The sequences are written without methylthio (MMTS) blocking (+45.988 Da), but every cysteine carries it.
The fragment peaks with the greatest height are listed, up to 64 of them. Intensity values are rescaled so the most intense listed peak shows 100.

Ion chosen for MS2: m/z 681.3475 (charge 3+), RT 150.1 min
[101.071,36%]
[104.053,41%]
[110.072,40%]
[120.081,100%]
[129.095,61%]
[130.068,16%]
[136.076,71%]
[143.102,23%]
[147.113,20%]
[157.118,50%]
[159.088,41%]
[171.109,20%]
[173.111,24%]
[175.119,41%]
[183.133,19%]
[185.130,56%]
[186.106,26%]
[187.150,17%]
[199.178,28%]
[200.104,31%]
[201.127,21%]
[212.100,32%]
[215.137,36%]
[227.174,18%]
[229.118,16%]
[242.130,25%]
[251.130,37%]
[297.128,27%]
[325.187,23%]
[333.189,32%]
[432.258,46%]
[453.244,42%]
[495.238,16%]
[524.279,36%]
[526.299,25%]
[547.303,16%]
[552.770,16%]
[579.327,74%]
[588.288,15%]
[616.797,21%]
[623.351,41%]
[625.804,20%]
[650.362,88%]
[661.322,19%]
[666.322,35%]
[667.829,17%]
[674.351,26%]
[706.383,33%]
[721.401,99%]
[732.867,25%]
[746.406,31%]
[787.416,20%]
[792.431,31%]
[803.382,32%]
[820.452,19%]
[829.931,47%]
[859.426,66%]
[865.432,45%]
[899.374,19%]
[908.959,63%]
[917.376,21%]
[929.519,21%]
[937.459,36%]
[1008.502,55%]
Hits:
1) AGPSATLLHDADTAAAFVSAR - 0.99
Modifications: none; Error: -1.1 ppm; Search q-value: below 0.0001; Taxon: Gallus gallus
Ions assigned:
- Imm-F, 120.081
- y7+, 721.401
- y6+, 650.362
- y5+, 579.327
- y18++, 908.959
- y10+, 1008.502
- y16++, 829.931
- y4+, 432.258
- y17++, 865.432
- y1+, 175.119
- Imm-H, 110.072
- a2+, 101.071
- y13++, 666.322
- y3+, 333.189
- y8+, 792.431
- b13-H2O++, 616.797
- b13++, 625.804
- b14++, 661.322

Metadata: Biological source: Gallus gallus. Recorded for this sample: strain: specific-pathogen-free White Leghorn; material: spleen; time: 4 days post-infection. Cleaved with trypsin. Analysis was carried out on Q Exactive.